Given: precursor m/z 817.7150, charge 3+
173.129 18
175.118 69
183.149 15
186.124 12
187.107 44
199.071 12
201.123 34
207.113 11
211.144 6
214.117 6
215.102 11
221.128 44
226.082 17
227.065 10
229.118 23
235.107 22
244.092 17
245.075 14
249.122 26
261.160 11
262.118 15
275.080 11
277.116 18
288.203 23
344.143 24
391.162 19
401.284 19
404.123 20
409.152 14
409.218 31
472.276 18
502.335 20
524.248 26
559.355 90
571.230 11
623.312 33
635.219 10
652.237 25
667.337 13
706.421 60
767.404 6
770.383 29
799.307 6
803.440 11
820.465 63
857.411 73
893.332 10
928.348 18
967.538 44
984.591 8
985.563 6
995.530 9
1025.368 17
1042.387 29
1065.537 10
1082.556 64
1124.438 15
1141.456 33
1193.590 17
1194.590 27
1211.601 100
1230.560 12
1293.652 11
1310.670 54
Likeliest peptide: TFC[+57.0215]NEFENVVEDFNFGTLIR [0.99]
Calculated mass: 2450.1213 Da
Matched intensity: 70%
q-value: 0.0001
Neutral mass: 2450.123 Da
Order taken from the database: T1-F2, N4-E5
Interpreted peaks: 175.118 -> y1+ +R, 288.203 -> y2+ +I, 401.284 -> y3+ +L, 502.335 -> y4+ +T, 559.355 -> y5+ +G, 706.421 -> y6+ +F, 820.465 -> y7+ +N, 967.538 -> y8+ +F, 1082.556 -> y9+ +D, 1211.601 -> y10+ +E, 1310.670 -> y11+ +V, 249.122 -> b2+ +TF, 409.152 -> b3+ +C[+57.0215], 652.237 -> b5+ +NE, 799.307 -> b6+ +F, 928.348 -> b7+ +E, 1042.387 -> b8+ +N, 1141.456 -> b9+ +V, 803.440 -> y7-NH3+, 1065.537 -> y9-NH3+, 1193.590 -> y10-H2O+, 1293.652 -> y11-NH3+, 1025.368 -> b8-NH3+, 1124.438 -> b9-NH3+, 221.128 -> a2+, 186.124 -> int(NV-CO), 201.123 -> int(VE-CO), 214.117 -> int(NV), 226.082 -> int(NE-H2O), 227.065 -> int(ED-H2O), 229.118 -> int(VE), 244.092 -> int(NE), 245.075 -> int(ED), 262.118 -> int(FN), 275.080 -> int(C[+57.0215]N), 277.116 -> int(EF), 344.143 -> int(VED), 391.162 -> int(NEF), 404.123 -> int(C[+57.0215]NE)

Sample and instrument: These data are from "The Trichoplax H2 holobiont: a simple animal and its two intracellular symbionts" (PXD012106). The origin of the sample is Trichoplax sp. H2. Experimental condition: material: whole animals. Digestion enzyme: trypsin. Instrument: Q Exactive, HCD.